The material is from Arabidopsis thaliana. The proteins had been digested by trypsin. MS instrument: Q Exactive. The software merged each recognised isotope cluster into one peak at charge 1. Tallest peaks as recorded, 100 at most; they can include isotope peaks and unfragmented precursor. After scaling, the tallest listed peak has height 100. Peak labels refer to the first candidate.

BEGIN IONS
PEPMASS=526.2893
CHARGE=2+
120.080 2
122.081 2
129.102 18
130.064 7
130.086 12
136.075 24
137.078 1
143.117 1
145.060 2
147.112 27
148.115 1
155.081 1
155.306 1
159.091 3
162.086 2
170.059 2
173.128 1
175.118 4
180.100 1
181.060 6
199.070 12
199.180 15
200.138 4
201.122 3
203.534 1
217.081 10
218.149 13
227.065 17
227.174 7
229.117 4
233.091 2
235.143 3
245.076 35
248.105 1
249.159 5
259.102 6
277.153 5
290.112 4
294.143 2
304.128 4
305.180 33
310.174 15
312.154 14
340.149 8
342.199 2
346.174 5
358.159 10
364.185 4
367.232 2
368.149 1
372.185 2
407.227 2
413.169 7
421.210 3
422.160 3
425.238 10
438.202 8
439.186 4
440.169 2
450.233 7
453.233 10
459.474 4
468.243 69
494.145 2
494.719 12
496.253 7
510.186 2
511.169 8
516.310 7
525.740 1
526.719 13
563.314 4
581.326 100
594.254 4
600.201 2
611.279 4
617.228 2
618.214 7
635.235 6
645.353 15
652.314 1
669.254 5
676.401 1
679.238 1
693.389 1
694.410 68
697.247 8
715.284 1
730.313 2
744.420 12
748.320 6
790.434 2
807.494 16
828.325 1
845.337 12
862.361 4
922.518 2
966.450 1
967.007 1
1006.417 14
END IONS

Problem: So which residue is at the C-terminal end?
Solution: K = lysine.

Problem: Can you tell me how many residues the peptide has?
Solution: Length: 9 residues.

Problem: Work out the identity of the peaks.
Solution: y1 +K (147.112); y2 +A (218.149); y3 +S (305.180); y4 +Y (468.243); y5 +L (581.326); y6 +I (694.410); y7 +I (807.494); y8 +D (922.518); b2 +ED (245.076); b3 +I (358.159); y1-H2O (129.102); y1-NH3 (130.086); y2-H2O (200.138); y2-NH3 (201.122); y4-H2O (450.233); y5-H2O (563.314); y6-H2O (676.401); b2-H2O (227.065); b3-H2O (340.149); b4-H2O (453.233); a2 (217.081); II-CO internal (199.180); II internal (227.174); DI internal (229.117); LY-CO internal (249.159); LY internal (277.153); DII internal (342.199); LYS-H2O internal (346.174); LYS internal (364.185); imm(Y) (136.075); imm(Y) M+1 (137.078); y1 M+1 (148.115)

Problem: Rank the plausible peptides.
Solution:
- EDIILYSAK | confident, 99%

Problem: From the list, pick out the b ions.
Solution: b2 and b3.

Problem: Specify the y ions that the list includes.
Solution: y1, y2, y3, y4, y5, y6, y7 and y8.

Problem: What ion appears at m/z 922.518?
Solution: Assignment for m/z 922.518: y8, i.e. the last 8 residues (DIILYSAK), charge 1+.

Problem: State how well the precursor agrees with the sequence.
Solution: Calc. m/z 526.2871, error +4.1 ppm.